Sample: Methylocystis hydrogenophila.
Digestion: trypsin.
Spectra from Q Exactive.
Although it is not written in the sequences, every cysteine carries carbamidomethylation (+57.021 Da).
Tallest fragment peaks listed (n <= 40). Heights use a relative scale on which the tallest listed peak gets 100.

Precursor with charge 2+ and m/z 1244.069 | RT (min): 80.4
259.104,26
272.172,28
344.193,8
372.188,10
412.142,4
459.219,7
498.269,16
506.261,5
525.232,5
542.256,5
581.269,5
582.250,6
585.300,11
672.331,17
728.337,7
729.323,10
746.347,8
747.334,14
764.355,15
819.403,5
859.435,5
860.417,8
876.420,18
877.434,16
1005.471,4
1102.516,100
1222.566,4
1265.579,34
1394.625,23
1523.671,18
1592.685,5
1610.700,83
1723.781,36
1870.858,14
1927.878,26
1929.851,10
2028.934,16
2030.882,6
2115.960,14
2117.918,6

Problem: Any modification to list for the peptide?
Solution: Modifications to report: none.

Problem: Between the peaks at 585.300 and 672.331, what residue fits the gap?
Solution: The spacing comes out at 87.031. That corresponds to serine (S), residue mass 87.032.

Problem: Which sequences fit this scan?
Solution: SGNLSTGFISEEYPEGFSSPEPR
Confidence: 99%
Other contenders: n/a

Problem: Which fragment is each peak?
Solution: 1102.516: y10, 1610.700: y14, 1723.781: y15, 1265.579: y11, 272.172: y2, 1927.878: y17, 259.104: b3, 1394.625: y12, 876.420: y8, 1523.671: y13, 672.331: y6, 2028.934: y18, 877.434: b9, 498.269: y4, 764.355: b8, 747.334: b8-NH3, 2115.960: y19, 1870.858: y16, 585.300: y5, 372.188: b4, 746.347: b8-H2O, 860.417: b9-NH3, 344.193: a4, 459.219: b5, 819.403: y7, 859.435: b9-H2O, 542.256: b6-H2O, 1592.685: y14-H2O, 1005.471: y9, 1222.566: b12

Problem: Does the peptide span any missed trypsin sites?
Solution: The peptide contains none.

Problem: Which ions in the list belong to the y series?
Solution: y2, y4, y5, y6, y7, y8, y9, y10, y11, y12, y13, y14, y15, y16, y17, y18 and y19.